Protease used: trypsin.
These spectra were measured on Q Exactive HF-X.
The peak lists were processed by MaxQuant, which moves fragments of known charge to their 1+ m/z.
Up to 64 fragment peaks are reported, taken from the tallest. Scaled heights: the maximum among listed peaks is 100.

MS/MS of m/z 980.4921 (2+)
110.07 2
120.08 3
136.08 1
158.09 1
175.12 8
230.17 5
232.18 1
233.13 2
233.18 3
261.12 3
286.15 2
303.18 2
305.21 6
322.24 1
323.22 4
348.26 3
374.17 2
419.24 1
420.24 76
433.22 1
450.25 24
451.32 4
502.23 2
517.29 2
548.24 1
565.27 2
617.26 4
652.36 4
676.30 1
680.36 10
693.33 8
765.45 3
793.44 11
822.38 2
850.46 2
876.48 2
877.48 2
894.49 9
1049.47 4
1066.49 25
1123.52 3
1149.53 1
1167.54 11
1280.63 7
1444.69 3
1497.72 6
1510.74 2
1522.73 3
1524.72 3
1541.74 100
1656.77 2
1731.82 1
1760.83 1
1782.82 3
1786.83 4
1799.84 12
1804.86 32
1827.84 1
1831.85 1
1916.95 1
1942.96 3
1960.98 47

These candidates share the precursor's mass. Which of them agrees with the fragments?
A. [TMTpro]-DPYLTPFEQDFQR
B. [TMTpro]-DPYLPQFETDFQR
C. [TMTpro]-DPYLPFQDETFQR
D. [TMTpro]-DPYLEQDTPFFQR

Answer: A ([TMTpro]-DPYLTPFEQDFQR). Matching the b and y ions to the spectrum gives 15 for A, 11 for B, 10 for C and 10 for D.

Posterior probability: 99%
Identified fragments: b1 at 420.24, y8 at 1066.49, y3 at 450.25, y9 at 1167.54, b4 at 793.44, b3 at 680.36, b5 at 894.49, y1 at 175.12, y5 at 693.33, y10 at 1280.63, intact tag at 305.21, int PFEQD at 617.26, a3 at 652.36, y8-NH3 at 1049.47, F immonium at 120.08, a4 at 765.45, y12-H2O at 1522.73, int PY at 261.12, y4 at 565.27, b10 at 1510.74, int PFE at 374.17, b5-H2O at 876.48, b2 at 517.29, y6 at 822.38, y2-NH3 at 286.15, y2 at 303.18, int PY-CO at 233.13, int PFEQ at 502.23, y3-NH3 at 433.22, Y immonium at 136.08, y9-H2O at 1149.53, y5-NH3 at 676.30, y1-NH3 at 158.09, y4-NH3 at 548.24